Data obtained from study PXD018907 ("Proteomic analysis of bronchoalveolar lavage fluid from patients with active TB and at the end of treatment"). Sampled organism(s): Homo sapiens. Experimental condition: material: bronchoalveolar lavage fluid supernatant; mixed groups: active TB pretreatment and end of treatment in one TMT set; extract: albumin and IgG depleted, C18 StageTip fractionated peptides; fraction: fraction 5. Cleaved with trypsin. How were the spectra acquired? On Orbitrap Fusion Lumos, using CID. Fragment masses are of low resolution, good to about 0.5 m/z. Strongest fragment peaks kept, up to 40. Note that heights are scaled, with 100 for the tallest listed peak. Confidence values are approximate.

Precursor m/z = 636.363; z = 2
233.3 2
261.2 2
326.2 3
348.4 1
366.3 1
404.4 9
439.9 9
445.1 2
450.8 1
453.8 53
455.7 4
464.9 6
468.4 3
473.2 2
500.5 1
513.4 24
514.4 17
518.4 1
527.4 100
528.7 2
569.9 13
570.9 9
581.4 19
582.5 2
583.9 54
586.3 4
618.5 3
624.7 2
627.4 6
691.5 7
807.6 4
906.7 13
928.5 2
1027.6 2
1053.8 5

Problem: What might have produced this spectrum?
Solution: (+229.16)-THLPEVFLS [99%]

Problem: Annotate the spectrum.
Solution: y6 at 691.5, b2 at 468.4, b3 at 581.4, b5 at 807.6, b5++ at 404.4, b6 at 906.7, b6++ at 453.8, b7 at 1053.8, b7++ at 527.4, b8++ at 583.9, p-H2O++ at 627.4, b3 iso1 at 582.5

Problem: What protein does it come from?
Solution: Vitamin D-binding protein (GC, P02774), residues 354 to 362.

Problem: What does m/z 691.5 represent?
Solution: m/z 691.5 is labelled y6, which refers to the last 6 residues (PEVFLS), charge 1+.